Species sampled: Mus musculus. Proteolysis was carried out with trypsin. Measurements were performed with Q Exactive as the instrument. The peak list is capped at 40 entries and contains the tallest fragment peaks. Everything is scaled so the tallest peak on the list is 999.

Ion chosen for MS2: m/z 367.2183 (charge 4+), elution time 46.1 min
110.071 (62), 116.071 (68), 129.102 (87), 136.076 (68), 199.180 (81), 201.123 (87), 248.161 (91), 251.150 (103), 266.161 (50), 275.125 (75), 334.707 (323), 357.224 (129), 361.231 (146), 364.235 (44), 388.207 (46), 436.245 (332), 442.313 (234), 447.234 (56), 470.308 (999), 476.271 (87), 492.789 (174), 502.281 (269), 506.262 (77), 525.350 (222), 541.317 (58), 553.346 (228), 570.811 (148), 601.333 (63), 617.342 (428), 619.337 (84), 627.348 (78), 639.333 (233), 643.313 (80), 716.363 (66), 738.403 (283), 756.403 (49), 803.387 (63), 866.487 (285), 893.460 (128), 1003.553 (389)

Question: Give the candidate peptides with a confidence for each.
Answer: VILHHKVYDLTK (confidence 99%)

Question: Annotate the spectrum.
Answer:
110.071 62 imm H
116.071 68 y2-NH3^2
129.102 87 y1-H2O
136.076 68 imm Y
199.180 81 ?
201.123 87 ?
248.161 91 y2
251.150 103 ?
266.161 50 ?
275.125 75 ?
334.707 323 ?
357.224 129 ?
361.231 146 ?
364.235 44 internal ILH
388.207 46 internal LHH
436.245 332 ?
442.313 234 ?
447.234 56 ?
470.308 999 ?
476.271 87 y4
492.789 174 ?
502.281 269 y8^2
506.262 77 internal KVYD
525.350 222 ?
541.317 58 ?
553.346 228 ?
570.811 148 y9^2
601.333 63 b10-NH3^2
617.342 428 ?
619.337 84 ?
627.348 78 y10^2
639.333 233 y5
643.313 80 ?
716.363 66 ?
738.403 283 y6
756.403 49 ?
803.387 63 ?
866.487 285 y7
893.460 128 ?
1003.553 389 y8